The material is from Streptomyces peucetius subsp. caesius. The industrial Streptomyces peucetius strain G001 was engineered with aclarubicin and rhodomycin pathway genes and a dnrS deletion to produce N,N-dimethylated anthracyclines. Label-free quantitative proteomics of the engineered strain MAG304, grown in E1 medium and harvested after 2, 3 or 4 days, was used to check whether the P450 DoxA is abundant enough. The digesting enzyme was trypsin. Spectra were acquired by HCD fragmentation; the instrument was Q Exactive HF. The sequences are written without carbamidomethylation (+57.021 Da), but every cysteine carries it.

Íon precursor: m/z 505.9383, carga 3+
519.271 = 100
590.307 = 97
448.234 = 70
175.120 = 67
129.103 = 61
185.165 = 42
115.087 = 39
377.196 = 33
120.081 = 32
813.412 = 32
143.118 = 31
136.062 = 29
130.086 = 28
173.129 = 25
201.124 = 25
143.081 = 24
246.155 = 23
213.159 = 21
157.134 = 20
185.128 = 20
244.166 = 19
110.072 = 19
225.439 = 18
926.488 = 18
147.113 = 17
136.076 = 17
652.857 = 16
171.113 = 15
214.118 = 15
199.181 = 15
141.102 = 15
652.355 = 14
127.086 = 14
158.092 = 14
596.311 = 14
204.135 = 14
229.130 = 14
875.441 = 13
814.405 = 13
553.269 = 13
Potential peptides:
1) IKGENVDGLAAAMAR (98%)
PTMs: none; Molecular formula: C63H110N20O21S; Calculated mass: 1514.7875 Da; Precursor error: +3.7 ppm; Explained intensity: 58%; Backbone bonds with an ion: 8 of 14; Neutral mass: 1514.793 Da; Residues whose order the peaks leave open: I1-V6, D7-G8
Fragment matches:
m/z 115.087: internal AA-CO
m/z 141.102: b3-H2O++
m/z 143.081: internal AA
m/z 143.118: internal GL-CO
m/z 157.134: internal LA-CO
m/z 158.092: y1-NH3
m/z 171.113: internal GL
m/z 175.120: y1
m/z 185.128: internal LA
m/z 214.118: internal NV
m/z 229.130: y2-NH3
m/z 246.155: y2
m/z 377.196: y3
m/z 448.234: y4
m/z 519.271: y5
m/z 590.307: y6
m/z 813.412: b8
m/z 875.441: y9
m/z 926.488: b9